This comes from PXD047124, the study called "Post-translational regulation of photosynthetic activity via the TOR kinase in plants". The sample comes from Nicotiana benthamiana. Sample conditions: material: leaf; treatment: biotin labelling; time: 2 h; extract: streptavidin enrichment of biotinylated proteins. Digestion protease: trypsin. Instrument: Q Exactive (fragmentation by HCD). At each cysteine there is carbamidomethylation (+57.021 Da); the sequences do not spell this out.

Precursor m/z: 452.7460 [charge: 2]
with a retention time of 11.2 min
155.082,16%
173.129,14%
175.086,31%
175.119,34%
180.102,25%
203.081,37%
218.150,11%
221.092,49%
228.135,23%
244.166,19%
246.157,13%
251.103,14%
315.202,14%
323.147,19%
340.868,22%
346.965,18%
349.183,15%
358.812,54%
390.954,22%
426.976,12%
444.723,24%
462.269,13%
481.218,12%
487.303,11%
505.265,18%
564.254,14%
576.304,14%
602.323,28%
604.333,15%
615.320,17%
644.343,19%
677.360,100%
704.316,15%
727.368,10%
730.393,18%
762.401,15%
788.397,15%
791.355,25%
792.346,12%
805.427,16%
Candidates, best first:
- VQSQISSR (very high, 98%)
Formula: C36H65N13O14; Precursor neutral mass: 903.477 Da; Order not fixed by the main ion series: V1-Q2, S3-Q4
What each peak is: 175.119 y1 | 228.135 b2 | 349.183 y3 | 462.269 y4 | 677.360 y6 | 788.397 y7-NH3